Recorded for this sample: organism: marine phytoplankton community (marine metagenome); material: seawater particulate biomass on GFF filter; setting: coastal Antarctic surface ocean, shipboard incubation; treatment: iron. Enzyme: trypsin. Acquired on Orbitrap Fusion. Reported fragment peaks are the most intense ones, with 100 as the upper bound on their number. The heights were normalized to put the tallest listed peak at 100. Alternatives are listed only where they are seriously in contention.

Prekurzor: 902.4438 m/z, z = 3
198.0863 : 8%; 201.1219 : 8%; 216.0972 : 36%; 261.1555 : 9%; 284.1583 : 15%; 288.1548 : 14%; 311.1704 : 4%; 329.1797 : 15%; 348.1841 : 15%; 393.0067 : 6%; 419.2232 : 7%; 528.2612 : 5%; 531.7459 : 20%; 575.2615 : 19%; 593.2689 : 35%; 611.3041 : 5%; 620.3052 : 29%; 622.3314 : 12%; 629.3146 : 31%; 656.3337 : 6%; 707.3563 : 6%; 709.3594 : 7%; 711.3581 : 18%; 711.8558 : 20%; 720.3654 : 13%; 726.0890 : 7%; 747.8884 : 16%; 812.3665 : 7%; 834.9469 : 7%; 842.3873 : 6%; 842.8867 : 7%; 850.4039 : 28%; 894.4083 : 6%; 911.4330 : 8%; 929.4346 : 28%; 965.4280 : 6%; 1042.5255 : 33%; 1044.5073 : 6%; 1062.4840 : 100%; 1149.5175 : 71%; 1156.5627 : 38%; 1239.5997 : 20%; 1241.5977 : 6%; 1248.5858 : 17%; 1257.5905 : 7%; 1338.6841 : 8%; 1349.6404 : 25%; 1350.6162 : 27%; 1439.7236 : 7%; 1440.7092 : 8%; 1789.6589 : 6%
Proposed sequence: TNLVGHSGYLNTVTVSPDGSLC[Propionamide]ASGGK 0.90
Mods: propionamide on C22
Matched intensity: 80%
Backbone bonds with an ion: 18 of 26
Neutral mass: 2704.310 Da
Stretches of unproven order: T1-N2, V4-H6, G8-Y9, G19-L21, G25-K27
Fragment assignments:
m/z 261.16: y3
m/z 348.18: y4
m/z 419.22: y5
m/z 593.27: y6
m/z 850.40: y9
m/z 965.43: y10
m/z 1062.48: y11
m/z 531.75: y11^2
m/z 1149.52: y12
m/z 575.26: y12^2
m/z 1248.59: y13
m/z 1349.64: y14
m/z 216.10: b2
m/z 329.18: b3
m/z 622.33: b6
m/z 709.36: b7
m/z 929.43: b9
m/z 1042.53: b10
m/z 1156.56: b11
m/z 629.31: b12^2
m/z 198.09: b2-18
m/z 311.17: b3-18
m/z 911.43: b9-18
m/z 1239.60: b12-18
m/z 620.31: b12-18^2
m/z 1338.68: b13-18
m/z 1439.72: b14-18
m/z 1440.71: b14-17
m/z 720.37: b14-18^2
m/z 201.12: int. TV
m/z 284.16: int. VSP
m/z 288.15: int. TVS